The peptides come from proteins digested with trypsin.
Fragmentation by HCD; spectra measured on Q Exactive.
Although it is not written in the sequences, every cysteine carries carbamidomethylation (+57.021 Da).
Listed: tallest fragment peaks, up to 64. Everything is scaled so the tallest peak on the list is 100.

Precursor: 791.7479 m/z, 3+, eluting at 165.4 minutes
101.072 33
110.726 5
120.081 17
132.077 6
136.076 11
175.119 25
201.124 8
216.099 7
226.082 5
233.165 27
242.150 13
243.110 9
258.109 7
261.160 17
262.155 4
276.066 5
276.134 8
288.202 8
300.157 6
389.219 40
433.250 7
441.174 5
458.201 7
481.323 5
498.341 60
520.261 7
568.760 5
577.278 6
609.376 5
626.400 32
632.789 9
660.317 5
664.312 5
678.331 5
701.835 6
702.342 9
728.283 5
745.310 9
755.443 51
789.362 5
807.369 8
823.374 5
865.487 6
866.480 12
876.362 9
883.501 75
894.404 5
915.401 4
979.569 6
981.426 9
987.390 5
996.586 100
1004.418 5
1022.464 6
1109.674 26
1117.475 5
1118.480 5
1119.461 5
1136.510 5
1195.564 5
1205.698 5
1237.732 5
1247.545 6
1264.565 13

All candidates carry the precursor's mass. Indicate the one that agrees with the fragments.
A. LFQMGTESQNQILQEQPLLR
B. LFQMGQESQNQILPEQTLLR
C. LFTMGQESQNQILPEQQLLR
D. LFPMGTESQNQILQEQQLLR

The answer is A.

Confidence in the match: high
Ions assigned: 175.119 is y1 +R, 288.202 is y2 +L, 498.341 is y4 +PL, 626.400 is y5 +Q, 755.443 is y6 +E, 883.501 is y7 +Q, 996.586 is y8 +L, 1109.674 is y9 +I, 1237.732 is y10 +Q, 261.160 is b2 +LF, 389.219 is b3 +Q, 520.261 is b4 +M, 577.278 is b5 +G, 678.331 is b6 +T, 807.369 is b7 +E, 894.404 is b8 +S, 1022.464 is b9 +Q, 1136.510 is b10 +N, 1264.565 is b11 +Q, 609.376 is y5-NH3, 865.487 is y7-H2O, 866.480 is y7-NH3, 433.250 is y7-H2O++, 660.317 is b6-H2O, 789.362 is b7-H2O, 1247.545 is b11-NH3, 233.165 is a2, 216.099 is internal SQ, 242.150 is internal QI, 243.110 is internal QN, 258.109 is internal QE, 276.134 is internal FQ, 458.201 is internal SQNQ, 101.072 is immonium Q, 120.081 is immonium F